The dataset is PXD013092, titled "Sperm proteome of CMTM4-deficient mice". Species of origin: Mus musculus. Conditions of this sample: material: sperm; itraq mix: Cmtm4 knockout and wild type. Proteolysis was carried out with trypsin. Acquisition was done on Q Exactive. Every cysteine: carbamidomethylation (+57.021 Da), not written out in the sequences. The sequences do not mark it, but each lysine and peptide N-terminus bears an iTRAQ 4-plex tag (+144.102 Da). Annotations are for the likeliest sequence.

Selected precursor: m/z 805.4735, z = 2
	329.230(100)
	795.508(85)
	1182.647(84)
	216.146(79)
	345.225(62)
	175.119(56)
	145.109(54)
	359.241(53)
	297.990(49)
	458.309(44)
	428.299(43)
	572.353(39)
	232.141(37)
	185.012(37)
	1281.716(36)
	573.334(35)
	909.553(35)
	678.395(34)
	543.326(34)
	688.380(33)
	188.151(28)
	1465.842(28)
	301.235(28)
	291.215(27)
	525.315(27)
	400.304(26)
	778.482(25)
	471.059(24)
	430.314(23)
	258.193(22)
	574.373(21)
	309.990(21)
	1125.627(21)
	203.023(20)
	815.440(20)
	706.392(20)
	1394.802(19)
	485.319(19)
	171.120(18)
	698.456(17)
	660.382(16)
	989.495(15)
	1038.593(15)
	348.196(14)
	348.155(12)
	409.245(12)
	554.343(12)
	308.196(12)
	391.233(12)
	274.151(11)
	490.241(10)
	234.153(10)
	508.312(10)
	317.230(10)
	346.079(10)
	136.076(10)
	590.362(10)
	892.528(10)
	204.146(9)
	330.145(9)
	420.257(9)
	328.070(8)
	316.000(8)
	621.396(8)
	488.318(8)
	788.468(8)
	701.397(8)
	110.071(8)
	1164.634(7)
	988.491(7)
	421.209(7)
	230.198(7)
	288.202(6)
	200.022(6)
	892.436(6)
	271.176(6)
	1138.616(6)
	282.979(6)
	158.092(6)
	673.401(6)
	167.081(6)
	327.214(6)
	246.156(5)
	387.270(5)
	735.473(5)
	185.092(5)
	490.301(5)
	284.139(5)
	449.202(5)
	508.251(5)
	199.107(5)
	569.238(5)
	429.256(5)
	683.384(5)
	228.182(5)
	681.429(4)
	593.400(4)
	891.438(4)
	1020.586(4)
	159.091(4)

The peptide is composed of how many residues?
14 residues long.

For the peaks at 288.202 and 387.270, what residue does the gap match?
The gap comes to 99.068. The residue that fits is valine (V), residue mass 99.068.

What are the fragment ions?
- intact tag, 145.109
- y1-NH3, 158.092
- y1, 175.119
- a1, 188.151
- b1, 216.146
- y2-NH3, 271.176
- y2, 288.202
- a2, 301.235
- int(PPL), 308.196
- b2, 329.230
- y3, 387.270
- a3, 400.304
- int(PPLT), 409.245
- b3, 428.299
- b4, 485.319
- y4, 488.318
- int(PPLTV), 508.312
- b5-H2O, 554.343
- b5, 572.353
- int(PPLTVI), 621.396
- a6, 673.401
- y6-NH3, 681.429
- b6-H2O, 683.384
- y6, 698.456
- b6, 701.397
- y7-NH3, 778.482
- y7, 795.508
- b7, 815.440
- y8-NH3, 892.528
- y8, 909.553
- y9-H2O, 1020.586
- y9, 1038.593
- y10, 1125.627
- y11-H2O, 1164.634
- y11, 1182.647
- y12, 1281.716
- y13, 1394.802

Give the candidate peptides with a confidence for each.
1. ALVGSENPPLTVIR, probability 0.99

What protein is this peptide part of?
Ras GTPase-activating-like protein IQGAP2 (Iqgap2, Q3UQ44), residues 772 to 785.

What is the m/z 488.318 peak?
Peak m/z 488.318 -> y4: the last 4 residues (TVIR), charge 1+.

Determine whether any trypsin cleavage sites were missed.
It has none.